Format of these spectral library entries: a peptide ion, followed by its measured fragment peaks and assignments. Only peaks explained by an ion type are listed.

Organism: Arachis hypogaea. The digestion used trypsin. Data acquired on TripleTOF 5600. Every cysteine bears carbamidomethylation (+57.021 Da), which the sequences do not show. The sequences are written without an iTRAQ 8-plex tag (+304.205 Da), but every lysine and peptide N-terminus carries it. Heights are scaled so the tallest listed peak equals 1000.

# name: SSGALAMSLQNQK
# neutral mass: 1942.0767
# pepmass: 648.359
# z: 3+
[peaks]
451.312 | 320 [y1]
479.282 | 76 [b2]
518.287 | 92 [b3-H2O]
536.305 | 119 [b3]
562.349 | 105 [y2-NH3]
579.365 | 100 [y2]
607.330 | 1000 [b4]
660.377 | 95 [y9-NH3++]
676.399 | 76 [y3-NH3]
693.413 | 130 [y3]
720.401 | 686 [b5]
791.457 | 631 [b6]
804.456 | 99 [y4-NH3]
821.476 | 75 [y4]
922.484 | 156 [b7]
991.504 | 234 [b8-H2O]
1009.504 | 75 [b8]
Estimated probability: 99%

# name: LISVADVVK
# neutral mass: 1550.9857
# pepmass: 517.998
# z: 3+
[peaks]
159.114 | 121 [SV-CO internal]
187.110 | 192 [SV internal]
286.142 | 86 [VAD internal]
305.210 | 303 [whole tag]
390.297 | 124 [a1]
418.293 | 1000 [b1]
451.318 | 802 [y1]
531.378 | 479 [b2]
550.386 | 468 [y2]
600.400 | 628 [b3-H2O]
618.422 | 218 [b3]
649.457 | 73 [y3]
717.477 | 132 [b4]
764.485 | 75 [y4]
903.557 | 225 [b6]
Estimated probability: 99%